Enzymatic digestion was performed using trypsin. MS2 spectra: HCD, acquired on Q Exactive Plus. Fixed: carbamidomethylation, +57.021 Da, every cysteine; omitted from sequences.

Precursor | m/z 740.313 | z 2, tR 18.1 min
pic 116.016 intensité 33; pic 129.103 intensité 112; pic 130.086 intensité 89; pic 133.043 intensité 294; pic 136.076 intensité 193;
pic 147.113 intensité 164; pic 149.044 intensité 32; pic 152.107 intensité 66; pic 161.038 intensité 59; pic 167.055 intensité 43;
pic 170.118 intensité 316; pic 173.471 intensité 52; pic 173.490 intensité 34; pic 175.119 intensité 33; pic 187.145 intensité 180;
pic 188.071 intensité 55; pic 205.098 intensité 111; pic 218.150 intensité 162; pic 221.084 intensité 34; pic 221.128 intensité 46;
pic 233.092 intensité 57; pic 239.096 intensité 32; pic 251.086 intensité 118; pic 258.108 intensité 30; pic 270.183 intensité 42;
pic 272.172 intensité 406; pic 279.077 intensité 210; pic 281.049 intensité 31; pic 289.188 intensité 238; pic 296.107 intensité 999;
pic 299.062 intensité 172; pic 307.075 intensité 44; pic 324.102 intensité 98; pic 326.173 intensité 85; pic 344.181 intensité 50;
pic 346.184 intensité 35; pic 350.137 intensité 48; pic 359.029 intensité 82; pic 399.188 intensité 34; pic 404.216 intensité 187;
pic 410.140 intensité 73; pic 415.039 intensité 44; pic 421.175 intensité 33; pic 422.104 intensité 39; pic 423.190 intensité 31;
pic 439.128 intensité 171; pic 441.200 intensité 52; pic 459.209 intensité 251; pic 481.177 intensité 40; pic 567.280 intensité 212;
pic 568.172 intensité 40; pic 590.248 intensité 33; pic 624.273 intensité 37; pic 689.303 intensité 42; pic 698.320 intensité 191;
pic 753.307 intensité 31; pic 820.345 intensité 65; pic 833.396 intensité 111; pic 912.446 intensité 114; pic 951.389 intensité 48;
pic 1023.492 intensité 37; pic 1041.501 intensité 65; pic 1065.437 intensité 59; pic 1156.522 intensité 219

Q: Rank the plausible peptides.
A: CYDEK[hydroxyisobutyryl]MYDAAK (high, 90%)

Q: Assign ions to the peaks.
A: y(1)-H2O (129.103), y(1)-NH3 (130.086), a(1) (133.043), Y immonium (136.076), y(1) (147.113), y(2) (218.150), DAA internal (258.108), y(3) (289.188), a(2) (296.107), b(2) (324.102), EK[hydroxyisobutyryl]-H2O internal (326.173), EK[hydroxyisobutyryl] internal (344.181), YDA internal (350.137), y(4) (404.216), MYD internal (410.140), YDAA internal (421.175), b(3) (439.128), DEK[hydroxyisobutyryl]-H2O internal (441.200), DEK[hydroxyisobutyryl] internal (459.209), MYDA internal (481.177), y(5) (567.280), b(4) (568.172), DEK[hydroxyisobutyryl]M internal (590.248), K[hydroxyisobutyryl]MYD internal (624.273), y(6) (698.320), y(7) (912.446), y(8)-H2O (1023.492), y(8) (1041.501), y(9) (1156.522)

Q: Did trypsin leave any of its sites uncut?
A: Count: 0.